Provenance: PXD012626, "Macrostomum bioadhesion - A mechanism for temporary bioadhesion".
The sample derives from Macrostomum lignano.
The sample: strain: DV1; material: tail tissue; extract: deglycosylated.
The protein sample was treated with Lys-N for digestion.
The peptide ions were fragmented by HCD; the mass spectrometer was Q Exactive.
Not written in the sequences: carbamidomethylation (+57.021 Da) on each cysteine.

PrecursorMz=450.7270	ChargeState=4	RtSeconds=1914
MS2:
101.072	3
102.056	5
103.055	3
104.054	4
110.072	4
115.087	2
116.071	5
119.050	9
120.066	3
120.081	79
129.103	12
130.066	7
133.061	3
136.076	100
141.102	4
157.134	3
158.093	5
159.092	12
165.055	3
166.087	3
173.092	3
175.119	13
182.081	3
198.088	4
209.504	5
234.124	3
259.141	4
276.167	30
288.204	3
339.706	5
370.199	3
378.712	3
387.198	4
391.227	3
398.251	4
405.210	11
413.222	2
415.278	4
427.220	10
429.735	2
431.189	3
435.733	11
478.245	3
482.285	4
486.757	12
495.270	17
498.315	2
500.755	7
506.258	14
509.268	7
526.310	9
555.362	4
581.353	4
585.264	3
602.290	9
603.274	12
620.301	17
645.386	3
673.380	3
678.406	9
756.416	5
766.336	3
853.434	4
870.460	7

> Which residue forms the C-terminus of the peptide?
R (arginine).

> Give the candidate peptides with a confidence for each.
KRLWGDNFYNTETR, secure

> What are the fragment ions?
102.056 is imm E | 120.081 is imm F | 136.076 is imm Y | 158.093 is y1-NH3 | 159.092 is imm W | 175.119 is y1 | 259.141 is y2-NH3 | 276.167 is y2 | 370.199 is b6-NH3(2+) | 378.712 is b6(2+) | 387.198 is y3-H2O | 405.210 is y3 | 427.220 is b7-NH3(2+) | 435.733 is b7(2+) | 500.755 is b8-NH3(2+) | 506.258 is y4 | 509.268 is b8(2+) | 602.290 is y5-H2O | 603.274 is y5-NH3 | 620.301 is y5 | 756.416 is b6 | 766.336 is y6-NH3 | 853.434 is b7-NH3 | 870.460 is b7

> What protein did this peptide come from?
Tr-type G domain-containing protein (A0A1I8GCB3), residues 253 to 266; it is shared, with other genes numbering 9.

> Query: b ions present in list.
b6, b7 and b8.

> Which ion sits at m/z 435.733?
m/z 435.733 is assigned as b7(2+), that is, the first 7 residues (KRLWGDN), charge 2+.